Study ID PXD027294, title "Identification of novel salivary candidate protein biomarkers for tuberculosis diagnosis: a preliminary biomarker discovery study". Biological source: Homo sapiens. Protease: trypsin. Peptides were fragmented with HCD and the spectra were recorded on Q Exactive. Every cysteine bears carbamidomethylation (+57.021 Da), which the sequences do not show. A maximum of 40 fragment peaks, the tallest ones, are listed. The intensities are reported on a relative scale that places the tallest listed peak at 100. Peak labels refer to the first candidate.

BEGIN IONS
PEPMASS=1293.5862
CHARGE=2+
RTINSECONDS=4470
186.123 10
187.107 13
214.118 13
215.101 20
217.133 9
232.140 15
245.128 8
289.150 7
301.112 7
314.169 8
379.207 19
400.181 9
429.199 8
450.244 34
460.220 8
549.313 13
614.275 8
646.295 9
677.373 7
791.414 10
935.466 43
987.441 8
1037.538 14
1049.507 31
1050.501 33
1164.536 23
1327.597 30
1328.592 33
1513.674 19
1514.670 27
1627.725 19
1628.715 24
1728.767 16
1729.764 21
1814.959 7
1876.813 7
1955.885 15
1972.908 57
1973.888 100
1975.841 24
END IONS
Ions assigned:
187.107 a2
215.101 b2
217.133 int(PF-CO)
232.140 y2
245.128 int(PF)
301.112 int(DGQ)
314.169 b3
379.207 y3
400.181 int(VDGQ)
429.199 b4
450.244 y4
460.220 int(PFTN)
549.313 y5
614.275 b6
646.295 int(PFTNW)
677.373 y6
791.414 y7
935.466 y9
1049.507 y10
1050.501 y10 isotope
1164.536 y11
1327.597 y12
1328.592 y12 isotope
1513.674 y13
1514.670 y13 isotope
1627.725 y14
1628.715 y14 isotope
1728.767 y15
1729.764 y15 isotope
1972.908 y17
Candidate sequences:
- N[Deamidated]VVDGQPFTNWYDNGSNQVAFGR, 0.98
Chemical formula: C114H160N32O38 | Calculated mass: 2585.1571 Da | Mass error: +0.3 ppm | Share of listed intensity explained: 74% | Backbone bonds with an ion: 17 of 22 | Observed mass: 2585.158 Da